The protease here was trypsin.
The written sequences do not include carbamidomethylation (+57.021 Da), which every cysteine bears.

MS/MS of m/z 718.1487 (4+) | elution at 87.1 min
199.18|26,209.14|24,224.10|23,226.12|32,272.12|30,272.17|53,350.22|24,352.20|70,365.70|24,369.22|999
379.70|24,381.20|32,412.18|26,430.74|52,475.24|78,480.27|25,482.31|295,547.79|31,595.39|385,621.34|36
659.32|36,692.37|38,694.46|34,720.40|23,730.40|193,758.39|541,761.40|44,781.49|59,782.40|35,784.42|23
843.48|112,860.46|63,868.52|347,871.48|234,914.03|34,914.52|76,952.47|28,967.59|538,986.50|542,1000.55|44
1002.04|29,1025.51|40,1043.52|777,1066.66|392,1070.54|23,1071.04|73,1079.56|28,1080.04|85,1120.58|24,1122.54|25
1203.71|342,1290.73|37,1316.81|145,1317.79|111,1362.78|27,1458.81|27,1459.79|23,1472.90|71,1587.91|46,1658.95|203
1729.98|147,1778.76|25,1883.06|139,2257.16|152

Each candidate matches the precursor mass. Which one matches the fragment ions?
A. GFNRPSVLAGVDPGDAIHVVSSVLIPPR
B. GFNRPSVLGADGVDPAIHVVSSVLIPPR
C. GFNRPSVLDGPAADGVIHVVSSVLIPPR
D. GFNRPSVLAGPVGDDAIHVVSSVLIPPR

Candidate C.

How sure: 99%
Explained peaks: 369.22 -> y(3), 1043.52 -> b(10), 986.50 -> b(9), 758.39 -> b(7), 967.59 -> y(9), 1066.66 -> y(10), 595.39 -> y(5), 868.52 -> y(8), 1203.71 -> y(11), 482.31 -> y(4), 871.48 -> b(8), 1658.95 -> y(16), 730.40 -> a(7), 2257.16 -> b(23)-18, 1729.98 -> y(17), 1316.81 -> y(12), 843.48 -> a(8), 1080.04 -> b(22)-17^2, 475.24 -> b(4), 1472.90 -> y(14), 352.20 -> y(3)-17, 781.49 -> y(7), 272.17 -> y(2), 1587.91 -> y(15), 1025.51 -> b(10)-18, 659.32 -> b(6), 914.03 -> y(18)^2, 694.46 -> y(6), 226.12 -> GPA internal, 272.12 -> DGV internal, 1079.56 -> b(22)-18^2, 412.18 -> PAADG internal, 379.70 -> b(7)^2, 350.22 -> VIH internal